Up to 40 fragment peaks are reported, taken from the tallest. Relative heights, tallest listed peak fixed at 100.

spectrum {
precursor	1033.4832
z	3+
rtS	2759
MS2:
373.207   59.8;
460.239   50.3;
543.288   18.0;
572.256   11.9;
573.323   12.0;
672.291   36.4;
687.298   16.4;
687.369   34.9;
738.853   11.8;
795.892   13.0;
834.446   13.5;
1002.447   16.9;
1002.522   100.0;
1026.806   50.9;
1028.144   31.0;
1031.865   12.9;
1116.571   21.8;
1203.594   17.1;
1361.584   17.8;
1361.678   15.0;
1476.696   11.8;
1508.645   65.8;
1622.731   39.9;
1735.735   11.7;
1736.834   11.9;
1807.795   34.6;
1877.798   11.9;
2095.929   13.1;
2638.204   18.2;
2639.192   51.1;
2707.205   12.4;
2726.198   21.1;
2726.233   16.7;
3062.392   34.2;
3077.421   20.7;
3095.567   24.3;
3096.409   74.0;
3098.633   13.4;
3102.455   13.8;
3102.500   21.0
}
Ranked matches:
- IADSNANSSAANSSAFIDASSNPAFNLSPEK via the M+1 peak (confidence 0.75)
- IADSNAN(+0.98)SSAANSSAFIDASSNPAFNLSPEK (confidence 0.05)
- anything else (confidence 0.20)
The 1 Da shift has two readings: isotope or deamidation.
Measured neutral mass: 3097.428 Da (M+1 peak)
Peaks accounted for (best match): 373.207 y_3; 460.239 y_4; 543.288 internal PAFNL; 572.256 b_6; 573.323 y_5; 687.369 y_6; 738.853 y_14(2+); 834.446 y_7; 1002.447 b_11; 1002.522 y_9; 1116.571 y_10; 1203.594 y_11; 1361.584 b_15; 1361.678 y_13; 1476.696 y_14; 1508.645 b_16; 1736.834 y_16; 1807.795 b_19; 1877.798 b_20-NH3; 2095.929 b_22; 2638.204 b_27; 2639.192 b_27 13C; 2707.205 b_28-H2O

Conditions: The sample originates from Chryseobacterium nematophagum. The sample: material: culture supernatant (secreted proteins); genotype: wild type; time: overnight culture; extract: TCA precipitation. Digestion was done with trypsin. Mass spectrometer used: timsTOF HT.